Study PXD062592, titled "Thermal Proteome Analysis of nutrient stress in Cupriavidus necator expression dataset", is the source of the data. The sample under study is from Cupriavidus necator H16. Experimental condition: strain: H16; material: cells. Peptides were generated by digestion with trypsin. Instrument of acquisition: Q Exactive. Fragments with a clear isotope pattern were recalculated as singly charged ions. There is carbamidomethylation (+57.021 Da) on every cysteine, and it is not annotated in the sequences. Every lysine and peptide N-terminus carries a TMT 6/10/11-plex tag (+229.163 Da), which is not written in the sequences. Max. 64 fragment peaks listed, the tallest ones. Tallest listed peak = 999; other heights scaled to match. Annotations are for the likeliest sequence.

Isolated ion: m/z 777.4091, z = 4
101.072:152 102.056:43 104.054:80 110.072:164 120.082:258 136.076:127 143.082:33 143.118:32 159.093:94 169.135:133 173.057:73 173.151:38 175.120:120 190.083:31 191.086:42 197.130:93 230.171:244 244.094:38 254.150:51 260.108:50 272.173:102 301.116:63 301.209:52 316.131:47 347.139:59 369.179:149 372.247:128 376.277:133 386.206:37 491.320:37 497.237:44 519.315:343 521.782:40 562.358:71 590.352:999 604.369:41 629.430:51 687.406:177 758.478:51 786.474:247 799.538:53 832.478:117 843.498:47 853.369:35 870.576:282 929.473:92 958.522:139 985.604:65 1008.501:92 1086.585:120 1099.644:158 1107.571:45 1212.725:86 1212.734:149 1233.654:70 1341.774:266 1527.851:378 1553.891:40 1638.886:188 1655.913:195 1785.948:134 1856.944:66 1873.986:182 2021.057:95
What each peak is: 101.07 [imm(Q)], 102.06 [imm(E)], 104.05 [imm(M)], 120.08 [imm(F)], 143.08 [int(AA)], 159.09 [imm(W)], 169.14 [int(PV-CO)], 173.06 [int(GD)], 175.12 [y1], 197.13 [int(PV)], 230.17 [cleaved tag], 244.09 [int(DQ)], 254.15 [int(PVG)], 260.11 [int(MQ)], 272.17 [y2], 301.12 [int(GDQ)], 301.21 [b1], 316.13 [int(WE)], 347.14 [int(SMQ)], 369.18 [int(PVGD)], 372.25 [b2], 491.32 [a3], 497.24 [int(PVGDQ)], 519.32 [b3], 562.36 [a4], 590.35 [b4], 629.43 [y3], 687.41 [b5], 758.48 [a6], 786.47 [b6], 799.54 [y5], 843.50 [b7], 870.58 [y6], 958.52 [b8], 985.60 [y7], 1086.59 [b9], 1099.64 [y8], 1212.73 [y9], 1233.65 [b10], 1341.77 [y10], 1527.85 [y11], 1638.89 [y12-NH3], 1655.91 [y12], 1873.99 [y14], 2021.06 [y15]
Putative IDs: {"AAFAPVGDQFSMQWELNDAAVKPR": "99%"}
Modified residues: only the fixed ones; Molecular formula: C135[13C]8H218N34[15N]2O39S; Error: -1.2 ppm; Explained intensity: 81%; From protein: Formyltetrahydrofolate deformylase (purU, Q0K8S8); Residues: 67-90; Taxon: Cupriavidus necator; Observed mass: 3105.607 Da; Residues the ladder does not order: S11-M12, A20-V21